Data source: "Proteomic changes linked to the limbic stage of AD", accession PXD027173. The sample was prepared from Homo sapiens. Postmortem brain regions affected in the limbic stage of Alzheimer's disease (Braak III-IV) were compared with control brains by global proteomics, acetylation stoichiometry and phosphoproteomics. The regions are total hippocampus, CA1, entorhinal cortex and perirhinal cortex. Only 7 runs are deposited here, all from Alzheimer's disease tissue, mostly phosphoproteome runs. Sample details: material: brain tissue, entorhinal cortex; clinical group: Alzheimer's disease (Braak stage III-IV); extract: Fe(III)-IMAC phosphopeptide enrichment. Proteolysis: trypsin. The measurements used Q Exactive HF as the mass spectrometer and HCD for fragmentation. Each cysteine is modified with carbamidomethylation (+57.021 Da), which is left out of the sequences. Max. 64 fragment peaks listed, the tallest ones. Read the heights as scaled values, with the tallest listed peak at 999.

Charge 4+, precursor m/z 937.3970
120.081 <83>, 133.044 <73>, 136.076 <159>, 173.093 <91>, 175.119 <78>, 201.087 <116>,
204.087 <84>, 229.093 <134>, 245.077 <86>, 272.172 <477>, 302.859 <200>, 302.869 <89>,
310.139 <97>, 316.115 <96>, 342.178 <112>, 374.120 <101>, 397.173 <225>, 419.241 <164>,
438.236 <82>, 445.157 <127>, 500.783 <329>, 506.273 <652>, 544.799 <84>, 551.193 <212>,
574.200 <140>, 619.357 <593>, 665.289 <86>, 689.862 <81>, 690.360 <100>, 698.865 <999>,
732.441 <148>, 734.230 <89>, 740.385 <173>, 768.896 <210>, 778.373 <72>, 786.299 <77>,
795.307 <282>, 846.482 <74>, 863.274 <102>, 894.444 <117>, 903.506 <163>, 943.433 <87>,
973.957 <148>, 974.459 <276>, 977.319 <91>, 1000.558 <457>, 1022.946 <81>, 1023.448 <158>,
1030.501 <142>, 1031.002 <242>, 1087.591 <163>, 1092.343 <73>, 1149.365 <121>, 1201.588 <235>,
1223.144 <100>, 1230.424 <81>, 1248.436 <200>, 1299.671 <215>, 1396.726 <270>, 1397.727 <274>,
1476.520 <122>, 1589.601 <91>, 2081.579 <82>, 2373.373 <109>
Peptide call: AEDEECENDGVGGNLLCSYGT[+79.9663]PPDSPGNLLSFPR
Conf.: 98%
Calculated monoisotopic mass: 3745.5550 Da | Precursor error: +1.1 ppm | Matched intensity: 82% | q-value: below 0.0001 | Protein: Phosphatidylinositol 5-phosphate 4-kinase type-2 beta (PIP4K2B, P78356) | Location: 302-335 | Order taken from the database: A1-E2, G12-N14, C17-T21, P23-D24
Peak identities: 175.12 is y1, 272.17 is y2, 419.24 is y3, 506.27 is y4, 619.36 is y5, 732.44 is y6, 846.48 is y7, 903.51 is y8, 1000.56 is y9, 500.78 is y9^2, 1087.59 is y10, 1299.67 is y12, 1396.73 is y13, 698.87 is y13^2, 1022.95 is y18^2, 201.09 is b2, 316.12 is b3, 445.16 is b4, 574.20 is b5, 734.23 is b6, 863.27 is b7, 977.32 is b8, 1092.34 is b9, 1149.37 is b10, 1248.44 is b11, 1476.52 is b14, 1589.60 is b15, 689.86 is y13-H2O^2, 740.39 is y14-H3PO4^2, 768.90 is y15-H3PO4^2, 973.96 is y18-H3PO4^2, 1030.50 is y19-H3PO4^2, 1230.42 is b11-H2O, 173.09 is a2, 229.09 is int. GGN, 245.08 is int. ED, 310.14 is int. PPD, 342.18 is int. GGNL, 374.12 is int. EDE, 397.17 is int. PPDS, 120.08 is Imm-F, 133.04 is Imm-C(cam), 136.08 is Imm-Y, 690.36 is y13-H2O^2 M+1, 974.46 is y18-H3PO4^2 M+1, 1023.45 is y18^2 M+1, 1031.00 is y19-H3PO4^2 M+1, 1397.73 is y13 M+1